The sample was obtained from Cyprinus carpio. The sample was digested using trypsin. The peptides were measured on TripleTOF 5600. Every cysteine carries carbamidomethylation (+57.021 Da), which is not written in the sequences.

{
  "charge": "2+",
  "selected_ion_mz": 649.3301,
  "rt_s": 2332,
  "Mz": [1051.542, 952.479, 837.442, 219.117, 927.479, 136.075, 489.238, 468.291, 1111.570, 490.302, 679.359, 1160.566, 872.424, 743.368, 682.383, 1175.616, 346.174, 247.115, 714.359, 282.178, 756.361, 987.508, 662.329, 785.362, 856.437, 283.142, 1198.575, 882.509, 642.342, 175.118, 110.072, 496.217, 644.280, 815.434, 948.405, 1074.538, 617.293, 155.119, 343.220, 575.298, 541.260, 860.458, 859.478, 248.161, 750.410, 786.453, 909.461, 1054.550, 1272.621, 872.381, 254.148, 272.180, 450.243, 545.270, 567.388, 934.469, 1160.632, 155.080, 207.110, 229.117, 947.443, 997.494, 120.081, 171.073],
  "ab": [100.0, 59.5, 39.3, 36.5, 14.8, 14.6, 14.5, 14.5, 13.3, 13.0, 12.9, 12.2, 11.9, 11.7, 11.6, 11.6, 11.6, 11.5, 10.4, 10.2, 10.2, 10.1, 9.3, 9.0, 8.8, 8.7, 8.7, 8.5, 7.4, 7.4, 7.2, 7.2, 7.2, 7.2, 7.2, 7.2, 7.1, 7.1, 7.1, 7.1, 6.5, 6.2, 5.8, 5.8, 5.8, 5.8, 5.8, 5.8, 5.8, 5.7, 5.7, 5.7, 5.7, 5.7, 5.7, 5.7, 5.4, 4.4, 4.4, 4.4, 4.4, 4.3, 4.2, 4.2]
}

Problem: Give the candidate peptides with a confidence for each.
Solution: M[Oxidation]VVDSAYEVIR
Posterior probability: 95%

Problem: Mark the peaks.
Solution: y9 at 1051.542, y8 at 952.479, y7 at 837.442, a2 at 219.117, imm Y at 136.075, b3 at 346.174, b2 at 247.115, b3-CH4SO at 282.178, y1 at 175.118, y6 at 750.410, y8-H2O at 934.469, int(EV) at 229.117

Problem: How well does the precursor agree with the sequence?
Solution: The expected m/z is 649.3265, making the error +5.6 ppm.